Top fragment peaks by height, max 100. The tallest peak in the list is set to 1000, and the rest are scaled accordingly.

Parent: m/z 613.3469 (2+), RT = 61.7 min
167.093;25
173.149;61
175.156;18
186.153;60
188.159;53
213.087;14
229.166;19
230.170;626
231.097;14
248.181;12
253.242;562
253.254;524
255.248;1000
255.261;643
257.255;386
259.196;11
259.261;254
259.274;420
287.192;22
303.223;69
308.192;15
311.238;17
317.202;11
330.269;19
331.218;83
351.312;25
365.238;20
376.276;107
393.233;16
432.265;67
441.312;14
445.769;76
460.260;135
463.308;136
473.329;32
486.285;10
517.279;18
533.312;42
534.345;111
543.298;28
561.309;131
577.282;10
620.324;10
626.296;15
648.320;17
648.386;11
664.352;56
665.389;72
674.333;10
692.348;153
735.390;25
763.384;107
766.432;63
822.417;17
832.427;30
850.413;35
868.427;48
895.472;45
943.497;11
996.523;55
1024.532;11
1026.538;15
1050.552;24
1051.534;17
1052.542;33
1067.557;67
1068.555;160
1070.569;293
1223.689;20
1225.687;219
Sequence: (tmt)-TETMASK(tmt)
Confidence: 99%
Other contenders: none close
Intensity explained: 31%
Bonds covered: 6 of 6
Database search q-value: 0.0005
Fragment annotation: y1 376.276; y2 463.308; y3 534.345; y4 665.389; y5 766.432; y6 895.472; b1 331.218; b2 460.260; b3 561.309; b4 692.348; b5 763.384; b6 850.413; b3-H2O 543.298; b4-H2O 674.333; a1 303.223; a2 432.265; a3 533.312; a4 664.352; a5 735.390; a6 822.417; precursor 1225.687; whole tag 230.170

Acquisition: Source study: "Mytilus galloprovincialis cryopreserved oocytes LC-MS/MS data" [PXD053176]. In terms of species, the sample is from Mytilus galloprovincialis. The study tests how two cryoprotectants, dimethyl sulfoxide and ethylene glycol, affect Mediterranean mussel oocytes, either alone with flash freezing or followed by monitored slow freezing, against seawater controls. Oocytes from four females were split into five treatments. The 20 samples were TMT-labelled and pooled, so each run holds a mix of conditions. Recorded for this sample: material: oocytes; multiplexed conditions: seawater control, DMSO 1.5 M, ethylene glycol 1.5 M, each cryoprotectant with flash freezing or monitored slow freezing; fraction: 3. Enzymatic digestion was performed using trypsin. Instrument of acquisition: LTQ Orbitrap Elite.